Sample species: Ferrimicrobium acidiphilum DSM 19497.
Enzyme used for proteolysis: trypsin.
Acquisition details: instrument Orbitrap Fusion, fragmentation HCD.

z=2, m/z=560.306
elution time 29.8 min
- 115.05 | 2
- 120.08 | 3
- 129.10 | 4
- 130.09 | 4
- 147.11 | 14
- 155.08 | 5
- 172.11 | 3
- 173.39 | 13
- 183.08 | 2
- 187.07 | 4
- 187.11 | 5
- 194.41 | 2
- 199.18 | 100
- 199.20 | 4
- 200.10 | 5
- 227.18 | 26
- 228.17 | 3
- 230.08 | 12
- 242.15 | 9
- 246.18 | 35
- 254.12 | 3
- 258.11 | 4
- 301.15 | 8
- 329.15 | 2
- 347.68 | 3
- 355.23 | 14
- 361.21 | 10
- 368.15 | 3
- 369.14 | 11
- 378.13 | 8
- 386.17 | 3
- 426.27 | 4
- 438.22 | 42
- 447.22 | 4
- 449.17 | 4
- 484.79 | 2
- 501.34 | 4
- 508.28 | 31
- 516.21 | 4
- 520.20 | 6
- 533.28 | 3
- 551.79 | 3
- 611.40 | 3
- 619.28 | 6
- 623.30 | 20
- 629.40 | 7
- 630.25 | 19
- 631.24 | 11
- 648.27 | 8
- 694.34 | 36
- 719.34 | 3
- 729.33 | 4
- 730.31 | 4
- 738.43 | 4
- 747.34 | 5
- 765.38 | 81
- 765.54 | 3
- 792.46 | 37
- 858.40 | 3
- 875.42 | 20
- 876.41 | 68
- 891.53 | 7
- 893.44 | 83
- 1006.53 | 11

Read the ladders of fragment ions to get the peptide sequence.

Neutral mass 1118.597 Da (precursor m/z 560.306, 2+).

y series (read from the C-terminus; start 19.018, water plus a proton):
y1 147.11: +128.09 = K
y2 246.18: +99.07 = V
y3 361.21: +115.03 = D
y4 508.28: +147.07 = F
y5 623.30: +115.02 = D
y6 694.34: +71.04 = A
y7 765.38: +71.04 = A
y8 893.44: +128.06 = Q
y9 1006.53: +113.09 = L/I
Step from the final y ion to the whole peptide (MH+): 113.07 = L/I

From a start of one proton (1.007), the b ions read from the N-terminal end:
b2 227.18: +226.17 = a gap consistent with L/I + L/I
b3 355.23: +128.05 = Q
b4 426.27: +71.04 = A

The matched peptide is LIQAADFDVK, calculated mass 1118.597 Da. The masses do not tell L from I, so that choice is not read from the ladders.

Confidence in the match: high, 99%
Annotation: 120.08 = imm. F, 129.10 = y1-H2O, 130.09 = y1-NH3, 147.11 = y1, 172.11 = internal-QA-CO, 187.07 = internal-AD, 199.18 = a2, 200.10 = internal-QA, 227.18 = b2, 242.15 = internal-IQ, 246.18 = y2, 258.11 = internal-AAD, 347.68 = y6++, 355.23 = b3, 361.21 = y3, 378.13 = internal-DFD, 386.17 = internal-QAAD, 426.27 = b4, 438.22 = y8-H2O++, 447.22 = y8++, 449.17 = internal-ADFD, 508.28 = y4, 551.79 = precursor-NH3++, 623.30 = y5, 694.34 = y6, 765.38 = y7, 875.42 = y8-H2O, 876.41 = y8-NH3, 893.44 = y8, 1006.53 = y9